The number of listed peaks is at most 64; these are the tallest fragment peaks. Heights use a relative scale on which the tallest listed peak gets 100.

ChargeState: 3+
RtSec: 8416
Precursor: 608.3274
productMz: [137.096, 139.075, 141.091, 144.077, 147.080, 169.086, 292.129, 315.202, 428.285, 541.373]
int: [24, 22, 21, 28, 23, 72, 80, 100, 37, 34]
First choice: SGFVPYAGDGFALLLPAK
Match confidence: tentative
Lower-ranked matches: none
Neutral mass: 1821.960 Da
Explained peaks:
b(3): 292.129
y(3): 315.202
y(4): 428.285
y(5): 541.373

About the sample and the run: The sample was sourced from Chlamydomonas reinhardtii. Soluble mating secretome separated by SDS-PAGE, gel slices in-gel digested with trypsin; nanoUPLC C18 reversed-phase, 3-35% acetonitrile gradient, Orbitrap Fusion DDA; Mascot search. The sample: material: soluble secretome of mating gametes; extract: SDS-PAGE gel slice, tryptic digest. Peptides were generated by digestion with trypsin. The data come from Orbitrap Fusion.